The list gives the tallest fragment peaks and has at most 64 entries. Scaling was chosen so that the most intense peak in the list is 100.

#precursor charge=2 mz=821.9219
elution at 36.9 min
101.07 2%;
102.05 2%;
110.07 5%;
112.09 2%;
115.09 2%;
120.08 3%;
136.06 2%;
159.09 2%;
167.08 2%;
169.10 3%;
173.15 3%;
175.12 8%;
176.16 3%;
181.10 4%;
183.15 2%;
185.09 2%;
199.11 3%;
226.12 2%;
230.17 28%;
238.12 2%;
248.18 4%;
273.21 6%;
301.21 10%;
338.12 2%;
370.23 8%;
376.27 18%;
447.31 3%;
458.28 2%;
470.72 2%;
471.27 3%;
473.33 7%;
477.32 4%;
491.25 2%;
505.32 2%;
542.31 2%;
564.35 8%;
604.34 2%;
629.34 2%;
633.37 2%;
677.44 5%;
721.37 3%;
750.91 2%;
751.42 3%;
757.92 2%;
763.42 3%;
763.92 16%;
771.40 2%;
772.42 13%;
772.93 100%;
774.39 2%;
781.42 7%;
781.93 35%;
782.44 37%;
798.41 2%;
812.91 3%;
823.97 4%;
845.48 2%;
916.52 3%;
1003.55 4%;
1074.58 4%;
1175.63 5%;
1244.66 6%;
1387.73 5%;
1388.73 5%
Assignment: [TMT6plex]-AS[Phospho]TASAAAVLAASSR (confident)
Molecular formula: C62[13C]4H117N19[15N]O26P
Explained intensity: 46%
Bonds covered: 9 of 14
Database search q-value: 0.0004
Measured neutral mass: 1641.829 Da
Residues whose order the peaks leave open: A7-V9, A11-S14
Peak identities:
101.07 2% "n/a";
102.05 2% "n/a";
110.07 5% "n/a";
112.09 2% "Imm-R-NH3";
115.09 2% "n/a";
120.08 3% "n/a";
136.06 2% "n/a";
159.09 2% "n/a";
167.08 2% "n/a";
169.10 3% "n/a";
173.15 3% "n/a";
175.12 8% "y1";
176.16 3% "n/a";
181.10 4% "n/a";
183.15 2% "n/a";
185.09 2% "n/a";
199.11 3% "n/a";
226.12 2% "n/a";
230.17 28% "cleaved tag";
238.12 2% "n/a";
248.18 4% "n/a";
273.21 6% "a1";
301.21 10% "b1";
338.12 2% "n/a";
370.23 8% "b2-H3PO4";
376.27 18% "n/a";
447.31 3% "n/a";
458.28 2% "n/a";
470.72 2% "n/a";
471.27 3% "b3-H3PO4";
473.33 7% "n/a";
477.32 4% "n/a";
491.25 2% "y5";
505.32 2% "n/a";
542.31 2% "b4-H3PO4";
564.35 8% "n/a";
604.34 2% "y6";
629.34 2% "b5-H3PO4";
633.37 2% "n/a";
677.44 5% "n/a";
721.37 3% "n/a";
750.91 2% "n/a";
751.42 3% "n/a";
757.92 2% "n/a";
763.42 3% "n/a";
763.92 16% "n/a";
771.40 2% "n/a";
772.42 13% "n/a";
772.93 100% "precursor-H3PO4 2+";
774.39 2% "n/a";
781.42 7% "n/a";
781.93 35% "n/a";
782.44 37% "n/a";
798.41 2% "n/a";
812.91 3% "precursor-H2O 2+";
823.97 4% "n/a";
845.48 2% "y9";
916.52 3% "y10";
1003.55 4% "y11";
1074.58 4% "y12";
1175.63 5% "y13";
1244.66 6% "y14-H3PO4";
1387.73 5% "n/a";
1388.73 5% "n/a"

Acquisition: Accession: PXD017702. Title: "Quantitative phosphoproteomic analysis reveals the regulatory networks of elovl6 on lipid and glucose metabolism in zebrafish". Source organism: Danio rerio. Experimental condition: material: liver; extract: IMAC phosphopeptide enrichment; tmt mix: wild type and elovl6 knockout livers. enzyme=trypsin. The instrument was Q Exactive Plus, and the fragmentation method was HCD.